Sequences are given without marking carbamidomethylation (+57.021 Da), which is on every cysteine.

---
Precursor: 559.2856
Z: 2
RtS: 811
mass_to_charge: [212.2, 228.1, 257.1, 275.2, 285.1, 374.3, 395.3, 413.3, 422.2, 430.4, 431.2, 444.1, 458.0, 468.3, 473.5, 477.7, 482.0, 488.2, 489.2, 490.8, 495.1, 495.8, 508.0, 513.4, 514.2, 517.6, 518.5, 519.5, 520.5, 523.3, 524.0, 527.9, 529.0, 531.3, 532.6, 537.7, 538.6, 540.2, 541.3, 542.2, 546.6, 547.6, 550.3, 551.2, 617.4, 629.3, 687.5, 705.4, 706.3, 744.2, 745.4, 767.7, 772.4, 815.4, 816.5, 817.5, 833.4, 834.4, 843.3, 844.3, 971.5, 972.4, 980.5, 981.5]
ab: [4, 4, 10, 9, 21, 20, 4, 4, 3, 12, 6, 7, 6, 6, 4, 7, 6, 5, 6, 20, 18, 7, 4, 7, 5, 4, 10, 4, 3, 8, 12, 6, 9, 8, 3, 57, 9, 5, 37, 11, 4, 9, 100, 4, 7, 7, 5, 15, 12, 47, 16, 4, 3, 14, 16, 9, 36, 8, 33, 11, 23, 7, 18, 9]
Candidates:
1. HFQSEDVKK | 99%
Calculated mass: 1116.5564 Da
Explained intensity: 57%
Bonds covered: 7 of 8
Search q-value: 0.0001
Measured neutral mass: 1116.557 Da
Fragment assignments:
257.1 a(2)
275.2 y(2)
285.1 b(2)
374.3 y(3)
395.3 b(3)-H2O
413.3 b(3)
490.8 y(8)++
550.3 precursor-H2O++
629.3 b(5)
705.4 y(6)
744.2 b(6)
745.4 b(6) 13C
815.4 y(7)-H2O or a(7)
816.5 y(7)-NH3
817.5 y(7)-NH3 13C
833.4 y(7)
834.4 y(7) 13C
843.3 b(7)
844.3 b(7) 13C
971.5 b(8)
972.4 b(8) 13C
980.5 y(8)
981.5 y(8) 13C

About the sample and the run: This one is from Staphylococcus aureus. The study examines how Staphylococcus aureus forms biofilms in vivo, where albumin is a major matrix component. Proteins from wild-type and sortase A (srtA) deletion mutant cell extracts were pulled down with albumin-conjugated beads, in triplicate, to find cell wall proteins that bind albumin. Sample conditions: genotype: wild type; treatment: albumin bait; extract: albumin pull-down. Digest: trypsin. Fragmentation: CID; instrument: LTQ Orbitrap Elite. Low-resolution MS/MS; allow 0.5 m/z on fragment masses.